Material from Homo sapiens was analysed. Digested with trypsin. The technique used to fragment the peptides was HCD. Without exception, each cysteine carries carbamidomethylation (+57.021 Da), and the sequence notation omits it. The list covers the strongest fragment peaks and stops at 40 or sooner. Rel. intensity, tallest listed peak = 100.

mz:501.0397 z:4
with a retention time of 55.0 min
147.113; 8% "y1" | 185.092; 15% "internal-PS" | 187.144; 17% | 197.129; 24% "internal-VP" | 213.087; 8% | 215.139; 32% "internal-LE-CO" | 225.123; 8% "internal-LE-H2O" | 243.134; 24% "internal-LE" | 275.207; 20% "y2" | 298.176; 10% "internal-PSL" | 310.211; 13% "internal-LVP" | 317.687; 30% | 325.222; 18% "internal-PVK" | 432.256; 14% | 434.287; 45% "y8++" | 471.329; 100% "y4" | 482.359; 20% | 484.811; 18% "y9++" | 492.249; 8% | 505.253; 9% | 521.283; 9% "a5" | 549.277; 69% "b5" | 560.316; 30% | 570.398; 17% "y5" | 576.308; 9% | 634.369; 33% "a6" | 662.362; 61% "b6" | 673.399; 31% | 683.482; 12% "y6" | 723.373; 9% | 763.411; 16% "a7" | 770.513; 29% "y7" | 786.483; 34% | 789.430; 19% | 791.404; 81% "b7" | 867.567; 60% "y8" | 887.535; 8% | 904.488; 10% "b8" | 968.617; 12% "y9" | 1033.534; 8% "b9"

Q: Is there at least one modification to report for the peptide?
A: None to report.

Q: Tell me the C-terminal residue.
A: Lysine, K.

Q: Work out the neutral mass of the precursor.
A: 2000.130 Da, from (m/z − 1.00728) × 4.

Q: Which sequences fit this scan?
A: FRSTGLELETPSLVPVKK [99%]